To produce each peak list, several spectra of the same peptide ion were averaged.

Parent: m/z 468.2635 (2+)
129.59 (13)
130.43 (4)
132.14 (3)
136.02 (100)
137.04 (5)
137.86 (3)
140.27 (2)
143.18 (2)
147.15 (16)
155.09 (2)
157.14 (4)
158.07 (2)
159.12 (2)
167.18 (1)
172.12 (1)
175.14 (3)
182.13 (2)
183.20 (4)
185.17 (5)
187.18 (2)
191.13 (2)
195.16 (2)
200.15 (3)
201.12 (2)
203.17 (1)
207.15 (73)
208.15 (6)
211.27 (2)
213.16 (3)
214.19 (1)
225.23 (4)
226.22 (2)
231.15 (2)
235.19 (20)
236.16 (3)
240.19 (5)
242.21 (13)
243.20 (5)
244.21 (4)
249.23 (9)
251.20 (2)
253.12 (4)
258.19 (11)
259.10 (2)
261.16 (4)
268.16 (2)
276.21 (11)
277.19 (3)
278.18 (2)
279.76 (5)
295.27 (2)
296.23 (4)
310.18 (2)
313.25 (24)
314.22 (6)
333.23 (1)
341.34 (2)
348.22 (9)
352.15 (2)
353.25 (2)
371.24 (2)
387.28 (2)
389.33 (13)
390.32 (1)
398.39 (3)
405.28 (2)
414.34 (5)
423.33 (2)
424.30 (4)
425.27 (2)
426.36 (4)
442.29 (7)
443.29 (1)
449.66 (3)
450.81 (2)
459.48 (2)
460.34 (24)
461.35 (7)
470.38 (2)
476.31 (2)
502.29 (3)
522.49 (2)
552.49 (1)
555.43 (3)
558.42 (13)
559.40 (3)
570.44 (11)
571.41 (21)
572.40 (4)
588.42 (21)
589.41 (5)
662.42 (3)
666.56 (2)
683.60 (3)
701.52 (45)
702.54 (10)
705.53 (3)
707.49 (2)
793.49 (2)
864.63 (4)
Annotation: 147.15 is y1 +K, 276.21 is y2 +E, 389.33 is y3 +L, 460.34 is y4 +A, 588.42 is y5 +Q, 701.52 is y6 +I, 864.63 is y7 +Y, 235.19 is b2 +AY, 348.22 is b3 +I, 476.31 is b4 +Q, 258.19 is y2-H2O, 442.29 is y4-H2O, 570.44 is y5-H2O, 571.41 is y5-NH3, 207.15 is a2, 136.02 is immonium Y, 390.32 is y3 13C, 461.35 is y4 13C, 572.40 is y5-NH3 13C, 589.41 is y5 13C, 702.54 is y6 13C
Sequences that fit:
1) AYIQALEK (prob. 99%)
Modifications: none
Share of listed intensity explained: 61%
Order taken from the database: none

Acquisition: The origin of the sample is Zea mays. Precursor fragmentation: HCD. Low-resolution MS/MS; allow 0.5 m/z on fragment masses.